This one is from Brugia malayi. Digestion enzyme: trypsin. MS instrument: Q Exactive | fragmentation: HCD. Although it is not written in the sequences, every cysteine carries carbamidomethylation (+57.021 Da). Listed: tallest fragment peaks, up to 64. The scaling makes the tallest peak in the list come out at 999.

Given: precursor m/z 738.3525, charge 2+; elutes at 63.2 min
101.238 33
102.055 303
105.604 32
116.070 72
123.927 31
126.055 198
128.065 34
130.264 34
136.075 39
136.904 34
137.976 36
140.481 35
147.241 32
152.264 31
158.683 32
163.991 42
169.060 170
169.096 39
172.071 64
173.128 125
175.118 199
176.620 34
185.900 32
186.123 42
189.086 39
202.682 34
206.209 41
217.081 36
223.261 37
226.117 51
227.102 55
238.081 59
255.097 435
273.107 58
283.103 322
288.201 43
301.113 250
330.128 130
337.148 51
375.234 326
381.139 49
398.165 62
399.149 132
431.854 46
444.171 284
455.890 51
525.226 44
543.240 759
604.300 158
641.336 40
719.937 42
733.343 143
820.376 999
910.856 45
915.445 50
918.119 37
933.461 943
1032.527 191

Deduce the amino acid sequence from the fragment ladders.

The precursor at m/z 738.3525 with charge 2+ has a neutral mass of 1474.690 Da.

Take water plus a proton (19.018) as the start and read the y series from the C-terminus:
y1 175.118: +156.100 = R
y2 288.201: +113.083 = L/I
y3 375.234: +87.033 = S
y5 604.300: +229.066 = maybe D + N; order not shown
y6 733.343: +129.043 = E
y7 820.376: +87.033 = S
y8 933.461: +113.085 = L/I
y9 1032.527: +99.066 = V
From the last y ion to the intact peptide (MH+): 443.17 = a gap of unknown composition

The b series is read from the N-terminus and starts from a proton (1.007):
b? 273.107: +272.100 = a gap of unknown composition
b? 330.128: +57.021 = G
b? 444.171: +114.043 = N
b? 543.240: +99.069 = V

Partial sequence: (272.100 Da)GNVLSE(229.066 Da)SLR. L = Leu or Ile.

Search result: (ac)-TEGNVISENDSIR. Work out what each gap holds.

272.100: (ac)-TE, 272.101 by calculation
229.066: ND, 229.070 by calculation
Its calculated mass is 1474.690 Da, and the precursor gives 1474.690.

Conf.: 0.99
Annotated peaks: 102.06 immonium E, 116.07 a1+, 172.07 int. GN, 175.12 y1+, 189.09 int. SE-CO, 217.08 int. SE, 255.10 b2-H2O+, 273.11 b2+, 283.10 int. EGN-H2O, 288.20 y2+, 301.11 int. EGN, 330.13 b3+, 375.23 y3+, 444.17 b4+, 525.23 b5-H2O+, 543.24 b5+, 604.30 y5+, 733.34 y6+, 820.38 y7+, 915.45 y8-H2O+, 933.46 y8+, 1032.53 y9+